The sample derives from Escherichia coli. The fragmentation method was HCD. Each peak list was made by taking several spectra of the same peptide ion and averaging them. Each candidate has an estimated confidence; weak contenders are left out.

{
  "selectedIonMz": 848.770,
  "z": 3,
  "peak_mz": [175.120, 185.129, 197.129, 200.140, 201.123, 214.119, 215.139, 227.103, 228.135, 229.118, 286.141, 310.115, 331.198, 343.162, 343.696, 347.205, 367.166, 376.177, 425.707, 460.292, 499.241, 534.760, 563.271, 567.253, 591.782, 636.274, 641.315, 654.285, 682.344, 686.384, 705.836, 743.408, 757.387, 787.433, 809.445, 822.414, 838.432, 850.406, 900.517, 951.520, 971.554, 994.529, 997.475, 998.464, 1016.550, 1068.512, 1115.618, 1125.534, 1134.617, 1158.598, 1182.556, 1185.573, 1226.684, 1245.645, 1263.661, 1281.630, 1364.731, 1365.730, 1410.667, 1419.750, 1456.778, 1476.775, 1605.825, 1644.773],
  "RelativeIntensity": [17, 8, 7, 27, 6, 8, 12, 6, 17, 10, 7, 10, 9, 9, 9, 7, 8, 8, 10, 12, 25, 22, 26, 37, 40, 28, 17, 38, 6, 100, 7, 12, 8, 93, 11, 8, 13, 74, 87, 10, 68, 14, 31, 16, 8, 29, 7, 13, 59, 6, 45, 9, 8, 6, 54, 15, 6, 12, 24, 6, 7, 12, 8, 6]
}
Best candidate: NIVN(deam)DPSVVFDDIVTNEQIQKR
P(correct): 0.60
Other candidates: N(deam)IVNDPSVVFDDIVTNEQIQKR (prob. 0.30)
Assigned peaks (best match):
| m/z | ion |
|---|---|
| 175.120 | y1 |
| 1016.550 | y8 |
| 1115.618 | y9 |
| 1605.825 | y13 |
| 994.529 | y17++ |
| 228.135 | b2 |
| 200.140 | a2 |